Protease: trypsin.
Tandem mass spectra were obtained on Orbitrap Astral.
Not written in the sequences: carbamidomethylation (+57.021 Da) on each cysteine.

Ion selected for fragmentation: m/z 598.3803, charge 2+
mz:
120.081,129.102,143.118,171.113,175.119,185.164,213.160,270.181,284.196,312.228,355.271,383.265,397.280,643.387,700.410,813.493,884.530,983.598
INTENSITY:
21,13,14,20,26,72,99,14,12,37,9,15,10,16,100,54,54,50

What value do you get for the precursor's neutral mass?
Neutral mass: 1194.746 Da; formula: (m/z − 1.00728) × 2.

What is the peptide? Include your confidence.
- IVVALGGNALLR, almost certain

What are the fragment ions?
175.119 y1 | 643.387 y6 | 700.410 y7 | 813.493 y8 | 884.530 y9 | 983.598 y10 | 213.160 b2 | 312.228 b3 | 383.265 b4 | 185.164 a2 | 355.271 a4 | 143.118 int. VA-CO | 171.113 int. VA | 270.181 int. VVA | 284.196 int. VAL

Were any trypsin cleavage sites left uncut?
No site was missed.

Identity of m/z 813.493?
It is y8 at m/z 813.493: the last 8 residues (LGGNALLR), charge 1+.

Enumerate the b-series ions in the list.
b2, b3 and b4.